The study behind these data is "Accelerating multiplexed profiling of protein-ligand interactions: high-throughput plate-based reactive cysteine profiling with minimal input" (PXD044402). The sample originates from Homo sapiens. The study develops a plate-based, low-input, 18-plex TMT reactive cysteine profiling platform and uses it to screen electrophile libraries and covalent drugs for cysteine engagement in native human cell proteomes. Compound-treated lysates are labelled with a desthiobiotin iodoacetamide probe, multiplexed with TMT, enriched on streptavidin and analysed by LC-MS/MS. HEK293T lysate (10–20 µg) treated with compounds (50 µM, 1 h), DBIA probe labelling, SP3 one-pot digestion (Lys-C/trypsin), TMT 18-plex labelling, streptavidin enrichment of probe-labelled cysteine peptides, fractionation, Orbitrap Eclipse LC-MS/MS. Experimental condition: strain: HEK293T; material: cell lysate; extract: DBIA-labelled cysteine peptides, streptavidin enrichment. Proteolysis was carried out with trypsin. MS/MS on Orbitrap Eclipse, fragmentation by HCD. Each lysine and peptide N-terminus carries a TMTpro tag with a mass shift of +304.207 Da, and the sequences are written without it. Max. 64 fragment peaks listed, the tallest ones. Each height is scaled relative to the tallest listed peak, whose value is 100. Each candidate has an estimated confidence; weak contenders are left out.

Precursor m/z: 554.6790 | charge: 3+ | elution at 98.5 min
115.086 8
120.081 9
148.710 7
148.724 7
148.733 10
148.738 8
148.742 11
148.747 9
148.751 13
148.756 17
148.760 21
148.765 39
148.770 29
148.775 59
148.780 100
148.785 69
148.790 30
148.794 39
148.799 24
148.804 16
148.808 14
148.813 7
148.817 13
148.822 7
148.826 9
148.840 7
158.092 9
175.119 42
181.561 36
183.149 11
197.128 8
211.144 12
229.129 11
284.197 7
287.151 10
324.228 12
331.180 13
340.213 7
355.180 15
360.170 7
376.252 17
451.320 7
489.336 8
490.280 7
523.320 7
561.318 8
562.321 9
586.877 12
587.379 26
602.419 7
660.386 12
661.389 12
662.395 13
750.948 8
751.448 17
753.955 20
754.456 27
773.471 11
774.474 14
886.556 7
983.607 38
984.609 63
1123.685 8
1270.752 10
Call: AFRPIIVALMAR
Confidence in the match: 99%
Modifications: only the fixed ones | Monoisotopic mass: 1661.0135 Da | Explained intensity: 20% | Protein match: All trans-polyprenyl-diphosphate synthase PDSS1 (PDSS1, Q5T2R2) | Species: Homo sapiens | Observed mass: 1661.015 Da | Stretches of unproven order: L9-A11
Labelled peaks:
115.086 8 unknown
120.081 9 imm F
148.710 7 unknown
148.724 7 unknown
148.733 10 unknown
148.738 8 unknown
148.742 11 unknown
148.747 9 unknown
148.751 13 unknown
148.756 17 unknown
148.760 21 unknown
148.765 39 unknown
148.770 29 unknown
148.775 59 unknown
148.780 100 unknown
148.785 69 unknown
148.790 30 unknown
148.794 39 unknown
148.799 24 unknown
148.804 16 unknown
148.808 14 unknown
148.813 7 unknown
148.817 13 unknown
148.822 7 unknown
148.826 9 unknown
148.840 7 unknown
158.092 9 y1-NH3
175.119 42 y1
181.561 36 unknown
183.149 11 unknown
197.128 8 unknown
211.144 12 unknown
229.129 11 y2-NH3
284.197 7 int. IVA
287.151 10 unknown
324.228 12 int. PII
331.180 13 unknown
340.213 7 b3^2+
355.180 15 unknown
360.170 7 y3-NH3
376.252 17 b1
451.320 7 unknown
489.336 8 unknown
490.280 7 y4
523.320 7 b2
561.318 8 y5
562.321 9 unknown
586.877 12 b8^2+
587.379 26 unknown
602.419 7 unknown
660.386 12 y6
661.389 12 unknown
662.395 13 b3-NH3
750.948 8 unknown
751.448 17 unknown
753.955 20 unknown
754.456 27 unknown
773.471 11 y7
774.474 14 unknown
886.556 7 y8
983.607 38 y9
984.609 63 unknown
1123.685 8 unknown
1270.752 10 unknown